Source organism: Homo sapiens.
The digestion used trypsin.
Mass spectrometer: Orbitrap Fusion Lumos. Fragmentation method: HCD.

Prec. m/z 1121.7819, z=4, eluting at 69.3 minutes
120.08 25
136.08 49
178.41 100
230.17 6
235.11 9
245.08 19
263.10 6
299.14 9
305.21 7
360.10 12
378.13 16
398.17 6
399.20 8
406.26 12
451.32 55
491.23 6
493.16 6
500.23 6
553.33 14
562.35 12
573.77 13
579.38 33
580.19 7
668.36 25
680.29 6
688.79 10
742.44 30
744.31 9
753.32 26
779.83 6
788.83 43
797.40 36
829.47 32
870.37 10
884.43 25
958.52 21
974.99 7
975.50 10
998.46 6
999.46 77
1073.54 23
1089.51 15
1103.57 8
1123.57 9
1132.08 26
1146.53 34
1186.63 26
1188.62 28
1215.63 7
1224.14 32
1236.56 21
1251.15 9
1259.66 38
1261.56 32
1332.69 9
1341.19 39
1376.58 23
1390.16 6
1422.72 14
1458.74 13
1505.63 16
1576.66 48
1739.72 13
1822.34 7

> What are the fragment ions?
  451.32 y1 +K(tmtpro)
  579.38 y2 +Q
  742.44 y3 +Y
  829.47 y4 +S
  958.52 y5 +E
  1073.54 y6 +D
  1186.63 y7 +L
  406.26 b1 +(tmtpro)-T
  553.33 b2 +F
  668.36 b3 +D
  797.40 b4 +E
  884.43 b5 +S
  999.46 b6 +D
  1146.53 b7 +F
  1261.56 b8 +D
  1376.58 b9 +D
  1505.63 b10 +E
  1576.66 b11 +A
  1739.72 b12 +Y
  1236.56 b19²⁺
  1390.16 b22²⁺ +PPI
  562.35 y2-NH3
  235.11 int. AY
  245.08 int. DE
  263.10 int. FD
  360.10 int. DDE
  378.13 int. DFD
  398.17 int. AYY
  493.16 int. DFDD
  120.08 imm. F
  136.08 imm. Y
  305.21 whole tag

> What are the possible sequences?
#1 (tmtpro)-TFDESDFDDEAYYAALGTRPPINM(ox)EELDESYQK(tmtpro) [99%]

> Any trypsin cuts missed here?
None present.

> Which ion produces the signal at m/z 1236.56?
Peak at m/z 1236.56, assigned b19²⁺: the first 19 residues (TFDESDFDDEAYYAALGTR), charge 2+.

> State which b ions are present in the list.
b1, b2, b3, b4, b5, b6, b7, b8, b9, b10, b11, b12, b19 and b22.